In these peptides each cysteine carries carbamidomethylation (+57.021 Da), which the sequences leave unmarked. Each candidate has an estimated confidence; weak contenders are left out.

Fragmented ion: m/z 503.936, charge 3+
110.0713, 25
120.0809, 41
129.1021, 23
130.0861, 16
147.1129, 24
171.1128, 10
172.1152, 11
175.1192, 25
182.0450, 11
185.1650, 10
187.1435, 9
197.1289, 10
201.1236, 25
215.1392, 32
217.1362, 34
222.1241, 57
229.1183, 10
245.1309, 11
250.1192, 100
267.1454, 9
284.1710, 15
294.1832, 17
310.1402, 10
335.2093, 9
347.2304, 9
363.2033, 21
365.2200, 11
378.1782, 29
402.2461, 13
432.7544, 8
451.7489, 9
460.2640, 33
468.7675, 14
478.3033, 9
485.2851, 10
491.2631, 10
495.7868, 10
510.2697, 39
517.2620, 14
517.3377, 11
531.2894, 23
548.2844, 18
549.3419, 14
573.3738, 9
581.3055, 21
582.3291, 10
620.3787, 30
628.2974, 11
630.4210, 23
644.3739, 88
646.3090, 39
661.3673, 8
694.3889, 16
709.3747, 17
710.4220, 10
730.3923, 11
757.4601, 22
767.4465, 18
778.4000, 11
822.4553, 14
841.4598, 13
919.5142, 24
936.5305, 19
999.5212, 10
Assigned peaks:
147.1129 y1
294.1832 y2
365.2200 y3
478.3033 y4
549.3419 y5
620.3787 y6
767.4465 y7
432.7544 y8++
517.2620 b5
646.3090 b6
129.1021 y1-H2O
130.0861 y1-NH3
628.2974 b6-H2O
120.0809 immonium F
Match: KATTDEPFAALAFK
Probability: 0.99
Chemical formula: C70H108N16O21
Theoretical neutral mass: 1508.7875 Da
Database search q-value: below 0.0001
Protein match: Elongation factor G (fusA, P9WNM7)
Position in protein: 307-320
Measured neutral mass: 1508.786 Da
Order taken from the database: K1-D5
Apparently also in the isolation window: ELIGPSAFLAPEHK [z=3] - y2 284.1710, y4 510.2697, y5 581.3055, y6 694.3889, y7 841.4598

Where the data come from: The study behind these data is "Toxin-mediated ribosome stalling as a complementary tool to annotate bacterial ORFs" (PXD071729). Sample from Mycobacterium tuberculosis H37Rv. Protein cleavage by trypsin. Acquisition instrument: Orbitrap Eclipse.